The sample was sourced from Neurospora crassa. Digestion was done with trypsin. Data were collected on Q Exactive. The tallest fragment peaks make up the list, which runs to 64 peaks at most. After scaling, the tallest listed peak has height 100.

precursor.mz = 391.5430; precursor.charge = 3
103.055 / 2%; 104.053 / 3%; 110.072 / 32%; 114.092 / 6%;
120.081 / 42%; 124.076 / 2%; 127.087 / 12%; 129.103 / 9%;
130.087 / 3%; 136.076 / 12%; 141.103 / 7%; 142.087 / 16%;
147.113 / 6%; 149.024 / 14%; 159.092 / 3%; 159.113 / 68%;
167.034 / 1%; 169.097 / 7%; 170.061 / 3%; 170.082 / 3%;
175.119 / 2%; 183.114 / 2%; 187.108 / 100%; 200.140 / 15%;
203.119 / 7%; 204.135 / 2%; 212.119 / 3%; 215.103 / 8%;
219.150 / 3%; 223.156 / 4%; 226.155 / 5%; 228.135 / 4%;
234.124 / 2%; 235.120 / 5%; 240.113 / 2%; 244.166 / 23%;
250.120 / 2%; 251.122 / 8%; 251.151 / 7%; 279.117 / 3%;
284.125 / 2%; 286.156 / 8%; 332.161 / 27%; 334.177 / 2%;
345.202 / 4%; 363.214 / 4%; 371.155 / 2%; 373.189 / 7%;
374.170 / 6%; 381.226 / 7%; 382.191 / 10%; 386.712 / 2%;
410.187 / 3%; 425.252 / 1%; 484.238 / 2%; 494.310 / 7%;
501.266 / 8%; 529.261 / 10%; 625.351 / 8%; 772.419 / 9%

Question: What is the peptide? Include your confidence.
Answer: DVSVFMLHPK (prob. 99%)

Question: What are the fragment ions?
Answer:
187.11: a2
120.08: immonium F
110.07: immonium H
244.17: y2
382.19: internal-MLH
529.26: internal-FMLH
772.42: y6
129.10: y1-H2O
215.10: b2
251.12: internal-FM-CO
625.35: y5
381.23: y3
251.15: internal-LH
494.31: y4
147.11: y1
235.12: internal-HP
226.16: y2-H2O
223.16: internal-LH-CO
363.21: y3-H2O
130.09: y1-NH3
279.12: internal-FM
104.05: immonium M
284.13: b3-H2O
334.18: internal-SVF
386.71: y6++